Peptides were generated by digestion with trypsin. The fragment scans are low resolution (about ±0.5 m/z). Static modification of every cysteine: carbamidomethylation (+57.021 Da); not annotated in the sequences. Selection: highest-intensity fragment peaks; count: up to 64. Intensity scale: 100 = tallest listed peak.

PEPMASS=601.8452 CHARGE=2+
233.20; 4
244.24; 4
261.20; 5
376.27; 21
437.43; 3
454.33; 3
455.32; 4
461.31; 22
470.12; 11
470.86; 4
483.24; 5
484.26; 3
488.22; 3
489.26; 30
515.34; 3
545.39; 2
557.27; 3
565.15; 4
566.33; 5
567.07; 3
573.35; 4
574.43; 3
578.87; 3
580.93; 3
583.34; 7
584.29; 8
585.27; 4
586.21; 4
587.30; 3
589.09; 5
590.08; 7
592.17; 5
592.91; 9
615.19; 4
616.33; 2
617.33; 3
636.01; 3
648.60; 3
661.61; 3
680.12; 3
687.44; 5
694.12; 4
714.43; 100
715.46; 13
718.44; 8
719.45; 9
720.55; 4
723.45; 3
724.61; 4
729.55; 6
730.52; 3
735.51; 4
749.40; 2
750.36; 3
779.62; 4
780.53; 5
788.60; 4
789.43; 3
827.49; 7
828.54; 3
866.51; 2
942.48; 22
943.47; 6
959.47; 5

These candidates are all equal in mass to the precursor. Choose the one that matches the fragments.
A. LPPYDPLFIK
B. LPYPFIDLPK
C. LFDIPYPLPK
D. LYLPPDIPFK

C, namely LFDIPYPLPK.

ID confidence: 0.99
Peak annotations:
244.24 y2
454.33 y4
617.33 y5
714.43 y6
827.49 y7
942.48 y8
261.20 b2
376.27 b3
489.26 b4
749.40 b6
959.47 b8
233.20 a2
461.31 a4
592.91 prec-H2O^2+
715.46 y6 iso1
943.47 y8 iso1